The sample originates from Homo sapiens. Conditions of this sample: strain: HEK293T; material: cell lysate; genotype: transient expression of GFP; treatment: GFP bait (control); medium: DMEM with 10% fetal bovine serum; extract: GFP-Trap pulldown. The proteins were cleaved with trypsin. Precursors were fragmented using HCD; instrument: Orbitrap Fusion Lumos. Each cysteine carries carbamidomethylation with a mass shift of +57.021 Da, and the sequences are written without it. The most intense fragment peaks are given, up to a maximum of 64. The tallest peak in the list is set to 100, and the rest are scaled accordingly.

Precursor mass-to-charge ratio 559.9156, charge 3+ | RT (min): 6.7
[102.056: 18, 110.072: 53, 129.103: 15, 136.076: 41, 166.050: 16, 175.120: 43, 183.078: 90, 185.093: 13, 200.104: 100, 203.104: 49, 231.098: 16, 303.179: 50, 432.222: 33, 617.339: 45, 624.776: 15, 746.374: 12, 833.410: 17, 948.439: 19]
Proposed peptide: AQTEGNEDSEGKEQR, probability 99%
Mods: none | Calculated mass: 1676.7238 Da | Mass error: +0.7 ppm | Bonds covered: 9 of 14 | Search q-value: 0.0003 | Source protein: StAR-related lipid transfer protein 7, mitochondrial (STARD7, Q9NQZ5) | Order not shown by the fragments: A1-Q2, T3-E4, G5-E7, G11-K12
Marked peaks: imm E 102.056; y1 175.120; b2-NH3 183.078; b2 200.104; int(TE-CO) 203.104; int(TE) 231.098; y2 303.179; y3 432.222; y5 617.339; y11²⁺ 624.776; y6 746.374; y7 833.410; y8 948.439